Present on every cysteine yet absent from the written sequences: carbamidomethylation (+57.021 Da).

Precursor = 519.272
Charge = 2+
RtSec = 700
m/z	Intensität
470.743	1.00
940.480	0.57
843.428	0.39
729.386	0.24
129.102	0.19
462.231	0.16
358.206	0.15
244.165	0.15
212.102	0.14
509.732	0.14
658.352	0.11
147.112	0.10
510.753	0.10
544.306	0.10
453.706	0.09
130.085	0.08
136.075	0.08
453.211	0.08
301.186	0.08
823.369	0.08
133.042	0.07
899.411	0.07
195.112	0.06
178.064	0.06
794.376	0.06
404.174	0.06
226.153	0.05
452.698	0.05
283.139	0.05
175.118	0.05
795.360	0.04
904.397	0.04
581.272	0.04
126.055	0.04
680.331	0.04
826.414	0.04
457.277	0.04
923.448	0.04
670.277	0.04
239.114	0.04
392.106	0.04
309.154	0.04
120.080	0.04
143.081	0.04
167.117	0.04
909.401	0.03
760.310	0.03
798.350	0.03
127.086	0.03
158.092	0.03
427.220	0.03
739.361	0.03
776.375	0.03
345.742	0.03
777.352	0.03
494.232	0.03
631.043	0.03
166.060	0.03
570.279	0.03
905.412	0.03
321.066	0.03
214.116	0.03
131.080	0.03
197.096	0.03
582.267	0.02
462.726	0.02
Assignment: PPNANSVGGPK
How sure: 0.99
Monoisotopic mass: 1036.5302 Da
Explained intensity: 71%
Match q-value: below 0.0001
Protein: BCAS3 WD40 domain-containing protein (CELE_F56C9.10, A0A486WY26)
Species: Caenorhabditis elegans
Precursor neutral mass: 1036.529 Da
Fragment matches:
m/z 129.102: y1-H2O
m/z 130.085: y1-NH3
m/z 147.112: y1
m/z 167.117: a2
m/z 195.112: b2
m/z 212.102: internal-PN
m/z 214.116: internal-VGG
m/z 226.153: y2-H2O
m/z 244.165: y2
m/z 283.139: internal-PNA
m/z 301.186: y3
m/z 309.154: b3
m/z 358.206: y4
m/z 457.277: y5
m/z 462.231: y10-NH3^2
m/z 470.743: y10^2
m/z 494.232: b5
m/z 510.753: prec-NH3^2
m/z 544.306: y6
m/z 581.272: b6
m/z 658.352: y7
m/z 680.331: b7
m/z 729.386: y8
m/z 777.352: b9-NH3
m/z 794.376: b9
m/z 843.428: y9
m/z 923.448: y10-NH3
m/z 940.480: y10

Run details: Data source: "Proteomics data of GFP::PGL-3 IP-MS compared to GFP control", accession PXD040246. The sample is from Caenorhabditis elegans. The sample: material: embryos; treatment: heat stress (26 °C); extract: GFP-Trap immunoprecipitation. Digest: trypsin. Instrument: Orbitrap Exploris 480; fragmentation: HCD.